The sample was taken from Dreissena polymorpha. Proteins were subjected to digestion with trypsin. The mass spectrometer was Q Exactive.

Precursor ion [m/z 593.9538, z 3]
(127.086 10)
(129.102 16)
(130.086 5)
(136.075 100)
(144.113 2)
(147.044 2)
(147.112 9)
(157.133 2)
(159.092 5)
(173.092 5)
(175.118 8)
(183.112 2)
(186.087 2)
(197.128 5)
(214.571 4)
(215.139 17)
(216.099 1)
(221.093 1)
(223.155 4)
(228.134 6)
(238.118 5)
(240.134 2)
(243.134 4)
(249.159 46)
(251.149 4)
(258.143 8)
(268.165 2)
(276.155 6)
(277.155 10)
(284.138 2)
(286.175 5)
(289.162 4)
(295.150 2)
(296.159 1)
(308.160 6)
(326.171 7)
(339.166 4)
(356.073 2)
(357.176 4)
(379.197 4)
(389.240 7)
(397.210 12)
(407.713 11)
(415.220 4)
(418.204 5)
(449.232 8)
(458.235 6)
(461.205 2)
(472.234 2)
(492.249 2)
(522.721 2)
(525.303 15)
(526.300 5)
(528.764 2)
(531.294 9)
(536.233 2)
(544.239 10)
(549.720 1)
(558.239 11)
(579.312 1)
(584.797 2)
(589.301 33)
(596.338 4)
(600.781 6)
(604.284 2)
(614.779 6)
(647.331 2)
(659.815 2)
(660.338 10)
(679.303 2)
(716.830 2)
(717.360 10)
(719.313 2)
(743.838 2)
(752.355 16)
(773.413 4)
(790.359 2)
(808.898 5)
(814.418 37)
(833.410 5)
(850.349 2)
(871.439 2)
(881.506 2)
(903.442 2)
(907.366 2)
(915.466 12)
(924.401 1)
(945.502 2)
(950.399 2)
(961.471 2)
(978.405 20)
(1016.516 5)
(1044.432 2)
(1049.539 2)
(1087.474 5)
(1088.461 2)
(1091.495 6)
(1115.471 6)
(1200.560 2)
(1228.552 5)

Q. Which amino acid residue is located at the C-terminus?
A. Lysine, symbol K.

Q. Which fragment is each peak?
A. 147.112 -> y1 | 276.155 -> y2 | 389.240 -> y3 | 526.300 -> y4 | 528.764 -> y8^2+ | 659.815 -> y10^2+ | 716.830 -> y11^2+ | 752.355 -> y12^2+ | 808.898 -> y13^2+ | 277.155 -> b2 | 129.102 -> y1-H2O | 130.086 -> y1-NH3 | 258.143 -> y2-H2O | 249.159 -> a2 | 136.075 -> Y immonium

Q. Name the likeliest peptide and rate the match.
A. YLANFDRDMQHLEK (confidence 99%)
Probably mixed in: EITALAPPTM(+15.99)K, 2+, precursor 594.32. Ions: 243.134 -> b2 | 415.220 -> b4 | 492.249 -> y4 | 589.301 -> y5 | 660.338 -> y6 | 945.502 -> y9